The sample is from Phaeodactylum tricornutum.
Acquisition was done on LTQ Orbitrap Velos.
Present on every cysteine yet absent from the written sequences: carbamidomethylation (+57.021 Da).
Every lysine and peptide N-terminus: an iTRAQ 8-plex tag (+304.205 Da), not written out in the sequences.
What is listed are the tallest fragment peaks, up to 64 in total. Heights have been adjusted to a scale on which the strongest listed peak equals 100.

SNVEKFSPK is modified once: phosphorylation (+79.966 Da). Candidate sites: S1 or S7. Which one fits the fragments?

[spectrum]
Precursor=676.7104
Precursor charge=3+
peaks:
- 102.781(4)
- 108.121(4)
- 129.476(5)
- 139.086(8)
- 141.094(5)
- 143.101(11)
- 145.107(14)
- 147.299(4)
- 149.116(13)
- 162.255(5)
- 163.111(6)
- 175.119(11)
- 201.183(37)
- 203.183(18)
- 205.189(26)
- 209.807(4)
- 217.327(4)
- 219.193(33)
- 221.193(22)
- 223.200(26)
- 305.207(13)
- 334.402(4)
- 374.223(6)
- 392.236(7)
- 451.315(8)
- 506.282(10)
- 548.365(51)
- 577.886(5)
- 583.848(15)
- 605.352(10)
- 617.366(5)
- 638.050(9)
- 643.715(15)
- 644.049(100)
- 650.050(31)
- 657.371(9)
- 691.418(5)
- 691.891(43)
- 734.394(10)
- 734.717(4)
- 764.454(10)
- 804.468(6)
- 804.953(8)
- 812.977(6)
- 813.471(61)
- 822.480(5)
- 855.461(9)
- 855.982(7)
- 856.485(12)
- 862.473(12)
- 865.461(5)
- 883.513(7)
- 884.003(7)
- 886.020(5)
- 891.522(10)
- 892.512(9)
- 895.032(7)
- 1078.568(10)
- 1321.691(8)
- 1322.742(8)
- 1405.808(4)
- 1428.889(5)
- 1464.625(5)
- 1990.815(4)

SNVEKFS[+79.9663]PK, modified at S7. There is a fit between b(2) at 506.282, b(5)^2 at 583.848 and b(4) at 734.394 and S7, and none between b(2) at 506.282, b(5)^2 at 583.848 and b(4) at 734.394 and S1.

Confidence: 0.99
Ions assigned: 305.207: whole tag, 392.236: b(1), 451.315: y(1), 506.282: b(2), 548.365: y(2), 583.848: b(5)^2, 605.352: b(3), 644.049: parent-H3PO4^3, 691.891: b(7)-H3PO4^2, 734.394: b(4), 764.454: y(4)-H3PO4